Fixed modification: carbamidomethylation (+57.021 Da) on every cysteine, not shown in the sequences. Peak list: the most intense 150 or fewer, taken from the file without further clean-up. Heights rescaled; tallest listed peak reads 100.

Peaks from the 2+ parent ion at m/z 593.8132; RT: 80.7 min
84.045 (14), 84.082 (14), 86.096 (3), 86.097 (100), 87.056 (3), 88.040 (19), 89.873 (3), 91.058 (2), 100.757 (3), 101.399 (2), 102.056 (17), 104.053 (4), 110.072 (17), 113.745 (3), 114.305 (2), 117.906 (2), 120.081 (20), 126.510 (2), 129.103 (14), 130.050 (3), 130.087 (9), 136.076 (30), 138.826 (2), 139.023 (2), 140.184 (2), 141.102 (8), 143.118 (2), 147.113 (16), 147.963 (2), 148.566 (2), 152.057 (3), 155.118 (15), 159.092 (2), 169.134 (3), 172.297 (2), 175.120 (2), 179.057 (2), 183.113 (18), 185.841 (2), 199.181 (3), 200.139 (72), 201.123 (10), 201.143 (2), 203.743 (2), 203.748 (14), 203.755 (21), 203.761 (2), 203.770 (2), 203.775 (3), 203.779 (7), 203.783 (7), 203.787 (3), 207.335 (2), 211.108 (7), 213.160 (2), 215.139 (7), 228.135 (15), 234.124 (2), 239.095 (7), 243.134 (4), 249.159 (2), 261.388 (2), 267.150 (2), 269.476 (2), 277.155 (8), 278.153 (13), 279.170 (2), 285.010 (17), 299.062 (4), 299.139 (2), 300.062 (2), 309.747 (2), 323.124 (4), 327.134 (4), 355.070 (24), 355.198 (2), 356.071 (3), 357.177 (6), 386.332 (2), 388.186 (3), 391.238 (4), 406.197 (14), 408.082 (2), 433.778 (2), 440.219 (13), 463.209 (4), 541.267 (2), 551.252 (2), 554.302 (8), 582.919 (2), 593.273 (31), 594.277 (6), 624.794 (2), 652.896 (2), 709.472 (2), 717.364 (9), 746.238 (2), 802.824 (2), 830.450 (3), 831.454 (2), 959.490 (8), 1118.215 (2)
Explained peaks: [(147.113, "y1"), (278.153, "y2"), (391.238, "y3"), (554.302, "y4"), (717.364, "y5"), (830.450, "y6"), (959.490, "y7"), (228.135, "b2"), (357.177, "b3"), (129.103, "y1-H2O"), (130.087, "y1-NH3"), (211.108, "b2-NH3"), (87.056, "a1"), (200.139, "a2"), (388.186, "int ELY-H2O"), (406.197, "int ELY"), (440.219, "int LYY"), (84.045, "E-H2O immonium"), (84.082, "K-NH3 immonium"), (86.096, "L/I immonium"), (102.056, "E immonium"), (104.053, "M immonium"), (136.076, "Y immonium"), (201.143, "a2 iso1"), (831.454, "y6 iso1")]
ID: NLELYYIMK
Match confidence: high
Modified residues: none
Formula: C56H87N11O15S
Monoisotopic mass: 1185.6104 Da
Matched intensity: 38%
Observed mass: 1185.612 Da

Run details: Proteins were cut into peptides with trypsin. The peptides were measured on Q Exactive.